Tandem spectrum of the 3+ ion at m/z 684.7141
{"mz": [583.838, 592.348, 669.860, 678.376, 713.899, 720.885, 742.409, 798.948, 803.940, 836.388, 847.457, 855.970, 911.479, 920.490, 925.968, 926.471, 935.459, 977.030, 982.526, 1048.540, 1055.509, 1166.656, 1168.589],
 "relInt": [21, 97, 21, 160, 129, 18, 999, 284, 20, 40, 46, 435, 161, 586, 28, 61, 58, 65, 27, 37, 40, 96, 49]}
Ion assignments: 592.348 is y10++, 678.376 is y11++ +D[Carbamidomethyl], 713.899 is y12++ +A, 742.409 is y13++ +G, 798.948 is y14++ +L, 855.970 is y15++ +N, 920.490 is y16++ +E, 977.030 is y17++ +L, 1166.656 is y10-NH3, 583.838 is y10-NH3++, 669.860 is y11-NH3++, 847.457 is y15-NH3++, 911.479 is y16-H2O++
First choice: VLENLGAD[Carbamidomethyl]PSNIRTQVIR 0.40 or none of these 0.60

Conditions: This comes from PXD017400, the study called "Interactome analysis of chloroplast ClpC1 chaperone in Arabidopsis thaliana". Taxonomy: Arabidopsis thaliana. Experimental condition: material: rosette leaf, StrepTactin affinity eluate. Enzyme used for proteolysis: trypsin. Instrument: Q Exactive.